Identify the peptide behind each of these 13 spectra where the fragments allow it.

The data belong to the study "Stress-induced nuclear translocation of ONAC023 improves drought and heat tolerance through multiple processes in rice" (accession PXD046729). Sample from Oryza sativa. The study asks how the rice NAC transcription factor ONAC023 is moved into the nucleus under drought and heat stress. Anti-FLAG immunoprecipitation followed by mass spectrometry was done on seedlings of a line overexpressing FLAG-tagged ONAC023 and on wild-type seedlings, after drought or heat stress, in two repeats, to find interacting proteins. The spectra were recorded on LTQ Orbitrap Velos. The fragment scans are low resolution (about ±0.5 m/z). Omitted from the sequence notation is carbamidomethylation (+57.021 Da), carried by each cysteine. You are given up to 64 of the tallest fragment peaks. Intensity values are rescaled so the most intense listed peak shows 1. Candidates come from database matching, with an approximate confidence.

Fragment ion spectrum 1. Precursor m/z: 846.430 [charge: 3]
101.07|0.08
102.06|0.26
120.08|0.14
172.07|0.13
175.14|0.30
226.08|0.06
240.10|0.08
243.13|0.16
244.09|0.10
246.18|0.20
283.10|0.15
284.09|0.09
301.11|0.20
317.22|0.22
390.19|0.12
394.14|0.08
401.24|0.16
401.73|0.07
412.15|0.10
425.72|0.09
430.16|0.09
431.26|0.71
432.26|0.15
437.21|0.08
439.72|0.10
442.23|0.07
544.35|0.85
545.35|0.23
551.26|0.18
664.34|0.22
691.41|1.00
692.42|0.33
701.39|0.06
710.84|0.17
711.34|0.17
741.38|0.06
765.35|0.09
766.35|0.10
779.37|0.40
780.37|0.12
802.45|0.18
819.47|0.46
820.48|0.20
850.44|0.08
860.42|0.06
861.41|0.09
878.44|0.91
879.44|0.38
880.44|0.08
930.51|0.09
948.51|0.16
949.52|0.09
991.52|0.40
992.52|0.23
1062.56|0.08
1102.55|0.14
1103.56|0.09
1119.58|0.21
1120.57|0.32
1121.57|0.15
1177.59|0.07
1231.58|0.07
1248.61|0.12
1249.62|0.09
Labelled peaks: no assignments
Best candidate: none found

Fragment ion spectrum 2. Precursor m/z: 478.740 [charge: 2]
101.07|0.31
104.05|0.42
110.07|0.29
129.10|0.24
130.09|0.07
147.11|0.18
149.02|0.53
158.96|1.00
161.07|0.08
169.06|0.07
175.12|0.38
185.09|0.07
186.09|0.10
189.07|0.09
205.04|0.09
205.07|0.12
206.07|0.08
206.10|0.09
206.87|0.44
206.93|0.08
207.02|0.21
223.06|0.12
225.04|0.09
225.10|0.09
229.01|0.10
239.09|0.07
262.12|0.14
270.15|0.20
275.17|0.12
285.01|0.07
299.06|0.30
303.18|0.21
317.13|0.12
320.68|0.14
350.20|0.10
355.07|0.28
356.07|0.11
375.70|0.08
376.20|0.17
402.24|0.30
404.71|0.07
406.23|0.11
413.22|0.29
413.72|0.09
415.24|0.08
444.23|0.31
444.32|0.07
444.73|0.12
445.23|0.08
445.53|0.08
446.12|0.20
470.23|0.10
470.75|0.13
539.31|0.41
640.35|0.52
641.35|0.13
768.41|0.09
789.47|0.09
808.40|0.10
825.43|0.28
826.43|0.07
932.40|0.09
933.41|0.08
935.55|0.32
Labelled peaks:
  101.07 a1
  158.96 Imm-W
  175.12 y1
  285.01 y4 2+
  320.68 y5 2+
  404.71 y6-H2O 2+
  413.22 y3
  413.72 y6 2+
  640.35 y5
  641.35 y5 iso1
  808.40 y6-H2O
Best candidate: KWARGT(+79.97)R picked at isotope +2
Chance of being right: 99%
Share of listed intensity explained: 27%

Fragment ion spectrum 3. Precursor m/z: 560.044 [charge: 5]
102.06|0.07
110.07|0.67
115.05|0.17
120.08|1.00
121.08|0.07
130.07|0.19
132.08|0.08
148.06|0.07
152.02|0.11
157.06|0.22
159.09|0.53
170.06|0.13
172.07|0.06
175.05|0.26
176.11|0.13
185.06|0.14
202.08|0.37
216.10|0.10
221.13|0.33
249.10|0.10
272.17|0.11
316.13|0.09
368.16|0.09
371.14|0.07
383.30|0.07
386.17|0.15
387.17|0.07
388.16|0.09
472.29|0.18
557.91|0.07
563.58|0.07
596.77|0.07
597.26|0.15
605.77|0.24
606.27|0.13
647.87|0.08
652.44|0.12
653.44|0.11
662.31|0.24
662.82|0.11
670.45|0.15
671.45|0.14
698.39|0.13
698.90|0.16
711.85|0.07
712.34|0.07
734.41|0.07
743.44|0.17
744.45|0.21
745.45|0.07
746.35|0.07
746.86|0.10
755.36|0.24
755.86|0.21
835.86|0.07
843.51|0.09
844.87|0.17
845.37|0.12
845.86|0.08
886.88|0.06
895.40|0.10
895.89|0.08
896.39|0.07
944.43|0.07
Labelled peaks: no assignments
Best candidate: no reliable match

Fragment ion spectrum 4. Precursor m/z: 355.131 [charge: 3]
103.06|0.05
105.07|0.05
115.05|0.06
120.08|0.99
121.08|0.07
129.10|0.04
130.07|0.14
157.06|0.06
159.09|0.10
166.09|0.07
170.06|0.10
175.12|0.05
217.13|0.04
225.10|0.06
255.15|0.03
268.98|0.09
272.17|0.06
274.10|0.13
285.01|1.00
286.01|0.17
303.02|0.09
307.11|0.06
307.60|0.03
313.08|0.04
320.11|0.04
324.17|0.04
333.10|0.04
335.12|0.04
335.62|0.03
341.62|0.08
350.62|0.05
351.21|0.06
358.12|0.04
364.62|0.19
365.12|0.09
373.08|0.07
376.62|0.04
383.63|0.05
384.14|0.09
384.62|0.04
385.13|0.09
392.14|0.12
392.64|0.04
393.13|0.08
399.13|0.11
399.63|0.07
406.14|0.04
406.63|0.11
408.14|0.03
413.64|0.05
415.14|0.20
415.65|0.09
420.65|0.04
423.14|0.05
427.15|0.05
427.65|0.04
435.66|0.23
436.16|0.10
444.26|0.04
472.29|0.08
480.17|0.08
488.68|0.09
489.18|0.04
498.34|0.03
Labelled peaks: no assignments
Best candidate: none found

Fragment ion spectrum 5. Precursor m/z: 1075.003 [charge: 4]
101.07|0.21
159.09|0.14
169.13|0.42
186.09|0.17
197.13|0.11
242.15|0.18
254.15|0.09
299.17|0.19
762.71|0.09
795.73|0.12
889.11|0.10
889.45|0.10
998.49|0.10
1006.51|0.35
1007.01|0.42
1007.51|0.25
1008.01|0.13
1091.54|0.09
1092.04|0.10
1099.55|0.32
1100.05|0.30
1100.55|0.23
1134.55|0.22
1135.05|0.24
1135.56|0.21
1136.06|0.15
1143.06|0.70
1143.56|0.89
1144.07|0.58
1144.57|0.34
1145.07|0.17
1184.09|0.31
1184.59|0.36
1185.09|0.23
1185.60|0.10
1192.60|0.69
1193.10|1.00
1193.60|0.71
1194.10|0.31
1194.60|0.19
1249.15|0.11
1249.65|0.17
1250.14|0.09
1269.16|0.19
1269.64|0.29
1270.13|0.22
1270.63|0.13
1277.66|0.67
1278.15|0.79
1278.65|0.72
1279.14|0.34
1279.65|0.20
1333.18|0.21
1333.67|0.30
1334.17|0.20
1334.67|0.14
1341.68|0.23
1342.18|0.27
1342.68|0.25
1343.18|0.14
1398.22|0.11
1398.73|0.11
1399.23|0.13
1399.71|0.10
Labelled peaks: no assignments
Best candidate: unknown

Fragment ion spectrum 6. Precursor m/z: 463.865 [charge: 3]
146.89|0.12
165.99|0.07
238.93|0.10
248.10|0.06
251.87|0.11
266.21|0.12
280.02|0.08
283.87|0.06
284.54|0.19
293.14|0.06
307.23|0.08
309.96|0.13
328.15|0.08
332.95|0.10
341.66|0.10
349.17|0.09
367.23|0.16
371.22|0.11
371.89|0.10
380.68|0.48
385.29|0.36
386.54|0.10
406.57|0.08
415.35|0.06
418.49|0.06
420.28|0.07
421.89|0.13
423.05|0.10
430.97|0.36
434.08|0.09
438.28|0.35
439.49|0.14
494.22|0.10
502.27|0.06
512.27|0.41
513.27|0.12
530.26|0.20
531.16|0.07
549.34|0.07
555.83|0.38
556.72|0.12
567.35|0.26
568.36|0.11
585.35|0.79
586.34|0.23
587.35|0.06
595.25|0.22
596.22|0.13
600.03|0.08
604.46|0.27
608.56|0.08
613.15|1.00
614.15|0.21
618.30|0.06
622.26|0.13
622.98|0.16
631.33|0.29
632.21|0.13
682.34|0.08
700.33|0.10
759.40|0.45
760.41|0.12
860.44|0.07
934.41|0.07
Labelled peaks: no assignments
Best candidate: no reliable match

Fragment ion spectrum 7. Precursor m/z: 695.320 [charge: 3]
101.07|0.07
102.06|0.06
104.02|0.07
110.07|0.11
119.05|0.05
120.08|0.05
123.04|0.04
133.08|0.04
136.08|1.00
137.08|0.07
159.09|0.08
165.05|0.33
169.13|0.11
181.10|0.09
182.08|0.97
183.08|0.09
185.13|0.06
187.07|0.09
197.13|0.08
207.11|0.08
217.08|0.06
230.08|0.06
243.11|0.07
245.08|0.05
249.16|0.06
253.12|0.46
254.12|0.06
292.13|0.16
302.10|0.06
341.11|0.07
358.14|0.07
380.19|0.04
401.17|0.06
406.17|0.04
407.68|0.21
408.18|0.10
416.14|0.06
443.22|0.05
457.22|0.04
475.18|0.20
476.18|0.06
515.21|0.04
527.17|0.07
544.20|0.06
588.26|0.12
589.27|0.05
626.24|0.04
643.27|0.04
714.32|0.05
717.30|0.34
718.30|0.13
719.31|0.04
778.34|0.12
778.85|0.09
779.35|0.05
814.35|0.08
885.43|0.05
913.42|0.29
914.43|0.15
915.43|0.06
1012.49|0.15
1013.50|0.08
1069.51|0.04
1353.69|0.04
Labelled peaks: no assignments
Best candidate: no reliable match

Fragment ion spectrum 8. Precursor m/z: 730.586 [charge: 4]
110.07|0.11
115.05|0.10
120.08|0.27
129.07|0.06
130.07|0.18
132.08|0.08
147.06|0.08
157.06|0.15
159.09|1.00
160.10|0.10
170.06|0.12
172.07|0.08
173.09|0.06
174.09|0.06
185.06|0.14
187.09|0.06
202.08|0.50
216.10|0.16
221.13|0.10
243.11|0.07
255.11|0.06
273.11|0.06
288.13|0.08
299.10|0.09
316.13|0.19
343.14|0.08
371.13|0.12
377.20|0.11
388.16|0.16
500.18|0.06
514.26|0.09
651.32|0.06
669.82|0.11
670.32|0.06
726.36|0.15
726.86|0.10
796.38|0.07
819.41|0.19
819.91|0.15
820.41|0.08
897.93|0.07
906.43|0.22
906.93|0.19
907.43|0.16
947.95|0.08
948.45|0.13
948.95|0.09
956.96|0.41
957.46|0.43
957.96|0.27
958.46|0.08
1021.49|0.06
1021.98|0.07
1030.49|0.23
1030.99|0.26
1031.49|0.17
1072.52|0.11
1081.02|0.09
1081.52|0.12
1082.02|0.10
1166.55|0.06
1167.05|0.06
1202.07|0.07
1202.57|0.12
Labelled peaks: no assignments
Best candidate: unassigned

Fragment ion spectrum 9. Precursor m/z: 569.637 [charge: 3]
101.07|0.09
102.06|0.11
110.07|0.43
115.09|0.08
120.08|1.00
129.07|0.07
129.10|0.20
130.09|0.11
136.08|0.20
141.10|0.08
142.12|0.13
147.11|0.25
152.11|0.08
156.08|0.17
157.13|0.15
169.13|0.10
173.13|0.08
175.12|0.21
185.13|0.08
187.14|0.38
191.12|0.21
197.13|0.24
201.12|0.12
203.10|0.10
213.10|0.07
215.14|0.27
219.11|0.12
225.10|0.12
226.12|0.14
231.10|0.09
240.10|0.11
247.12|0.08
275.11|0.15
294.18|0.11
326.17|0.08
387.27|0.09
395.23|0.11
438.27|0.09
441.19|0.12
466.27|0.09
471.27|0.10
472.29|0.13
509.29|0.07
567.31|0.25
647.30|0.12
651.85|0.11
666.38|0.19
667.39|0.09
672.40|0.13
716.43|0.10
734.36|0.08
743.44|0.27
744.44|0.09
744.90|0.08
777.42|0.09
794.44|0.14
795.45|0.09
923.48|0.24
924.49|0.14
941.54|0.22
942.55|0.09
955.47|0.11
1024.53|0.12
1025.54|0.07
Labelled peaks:
  129.10 a1 or y1-H2O
  147.11 y1
  219.11 b3 2+ or b4-H3PO4 2+
  294.18 y5 2+
  326.17 y3-NH3
  471.27 y9 2+
  472.29 y4
  567.31 b5-H3PO4
  647.30 b5-H2O
  666.38 b6-H3PO4
  667.39 b6-H3PO4 iso1
  743.44 y7
  744.44 y7 iso1
  941.54 y9
  942.55 y9 iso1
Best candidate: RLS(+79.97)PMVVVVGDEPVK picked at isotope +2
Chance of being right: 99%
Share of listed intensity explained: 24%

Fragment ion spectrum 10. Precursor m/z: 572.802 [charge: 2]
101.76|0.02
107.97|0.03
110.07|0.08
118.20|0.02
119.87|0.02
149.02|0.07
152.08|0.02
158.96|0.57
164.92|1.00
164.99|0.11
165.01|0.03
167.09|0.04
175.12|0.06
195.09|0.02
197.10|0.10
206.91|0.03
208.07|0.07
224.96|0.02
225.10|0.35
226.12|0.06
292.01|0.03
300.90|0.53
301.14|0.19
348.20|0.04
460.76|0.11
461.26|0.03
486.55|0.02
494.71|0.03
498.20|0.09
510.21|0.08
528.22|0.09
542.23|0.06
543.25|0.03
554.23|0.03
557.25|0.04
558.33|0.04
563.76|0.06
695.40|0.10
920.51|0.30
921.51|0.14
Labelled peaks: no assignments
Best candidate: unassigned

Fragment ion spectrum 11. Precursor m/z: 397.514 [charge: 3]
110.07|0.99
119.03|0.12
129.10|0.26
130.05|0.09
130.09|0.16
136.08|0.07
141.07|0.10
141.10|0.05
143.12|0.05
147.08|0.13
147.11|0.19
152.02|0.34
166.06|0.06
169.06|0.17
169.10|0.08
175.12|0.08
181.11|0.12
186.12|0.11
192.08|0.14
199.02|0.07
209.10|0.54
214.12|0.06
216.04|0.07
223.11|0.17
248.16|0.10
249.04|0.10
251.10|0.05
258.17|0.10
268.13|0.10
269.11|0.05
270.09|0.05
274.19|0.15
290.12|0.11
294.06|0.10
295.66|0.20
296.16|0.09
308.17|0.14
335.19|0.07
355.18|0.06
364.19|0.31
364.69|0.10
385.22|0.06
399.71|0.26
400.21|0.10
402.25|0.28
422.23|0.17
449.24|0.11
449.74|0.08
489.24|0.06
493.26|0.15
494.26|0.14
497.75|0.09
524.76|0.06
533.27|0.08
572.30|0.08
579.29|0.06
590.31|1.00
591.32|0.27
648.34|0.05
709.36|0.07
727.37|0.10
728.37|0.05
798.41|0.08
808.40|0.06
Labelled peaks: no assignments
Best candidate: no peptide assigned

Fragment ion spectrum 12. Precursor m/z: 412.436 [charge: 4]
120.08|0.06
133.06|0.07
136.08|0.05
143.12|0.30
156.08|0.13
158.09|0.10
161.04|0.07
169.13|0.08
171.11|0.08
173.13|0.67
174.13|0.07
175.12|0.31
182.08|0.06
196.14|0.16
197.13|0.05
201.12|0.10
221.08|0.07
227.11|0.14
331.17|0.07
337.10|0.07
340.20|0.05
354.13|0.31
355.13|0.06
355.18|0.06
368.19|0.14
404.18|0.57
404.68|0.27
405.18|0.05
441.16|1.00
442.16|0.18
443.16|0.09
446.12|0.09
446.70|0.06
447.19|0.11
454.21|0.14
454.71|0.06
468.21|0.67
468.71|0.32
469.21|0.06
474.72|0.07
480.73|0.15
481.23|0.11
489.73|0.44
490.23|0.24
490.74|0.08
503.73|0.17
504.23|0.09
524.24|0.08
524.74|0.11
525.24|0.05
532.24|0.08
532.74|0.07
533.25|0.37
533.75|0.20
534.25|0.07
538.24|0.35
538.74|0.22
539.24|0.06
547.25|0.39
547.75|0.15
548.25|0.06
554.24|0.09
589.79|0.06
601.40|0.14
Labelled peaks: no assignments
Best candidate: unassigned

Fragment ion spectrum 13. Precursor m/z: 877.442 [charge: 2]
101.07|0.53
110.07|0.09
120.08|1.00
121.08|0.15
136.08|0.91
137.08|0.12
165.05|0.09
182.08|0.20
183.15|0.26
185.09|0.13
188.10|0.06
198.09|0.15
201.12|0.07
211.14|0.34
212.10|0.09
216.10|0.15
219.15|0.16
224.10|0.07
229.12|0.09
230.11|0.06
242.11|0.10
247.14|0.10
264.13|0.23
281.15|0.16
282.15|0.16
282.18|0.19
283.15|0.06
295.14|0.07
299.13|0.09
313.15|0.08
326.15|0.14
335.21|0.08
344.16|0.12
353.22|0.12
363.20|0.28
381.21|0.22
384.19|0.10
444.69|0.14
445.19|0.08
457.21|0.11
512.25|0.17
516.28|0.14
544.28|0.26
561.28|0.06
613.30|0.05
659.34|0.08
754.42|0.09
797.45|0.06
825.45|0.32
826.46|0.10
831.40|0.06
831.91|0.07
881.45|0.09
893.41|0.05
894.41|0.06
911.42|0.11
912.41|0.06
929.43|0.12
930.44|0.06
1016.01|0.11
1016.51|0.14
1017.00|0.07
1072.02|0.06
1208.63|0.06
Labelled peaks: no assignments
Best candidate: unassigned